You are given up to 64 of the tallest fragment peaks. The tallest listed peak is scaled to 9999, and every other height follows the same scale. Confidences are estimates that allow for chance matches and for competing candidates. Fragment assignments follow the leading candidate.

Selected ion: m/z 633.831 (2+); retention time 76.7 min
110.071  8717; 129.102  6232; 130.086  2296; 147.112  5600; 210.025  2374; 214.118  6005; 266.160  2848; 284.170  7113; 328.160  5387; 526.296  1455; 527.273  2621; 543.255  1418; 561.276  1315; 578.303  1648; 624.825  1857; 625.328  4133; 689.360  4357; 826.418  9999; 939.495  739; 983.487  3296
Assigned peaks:
110.071  imm. H
129.102  y1-H2O+
130.086  y1-NH3+
147.112  y1+
214.118  b3+
266.160  y2-H2O+
284.170  y2+
328.160  b4+
526.296  y4+
527.273  y8++
543.255  int(HYLE)
561.276  b6-NH3+
578.303  b6+
624.825  precursor-H2O++
689.360  y5+
826.418  y6+
939.495  y7+
983.487  b9+
Top hit: GGVNIHYLEHK (prob. 99%)
PTMs: none
Calculated mass: 1265.6517 Da
Share of listed intensity explained: 92%
Cleavages seen: 7 of 10

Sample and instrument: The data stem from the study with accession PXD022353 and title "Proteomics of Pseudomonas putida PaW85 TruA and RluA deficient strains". The sample is from Pseudomonas putida KT2440. The sample: strain: PaW85 (KT2440 isogenic); material: whole cells; genotype: truA deletion; medium: M9 glucose + casamino acids; time: mid-log phase. Cleavage enzyme: trypsin. Analysis was carried out on LTQ Orbitrap XL.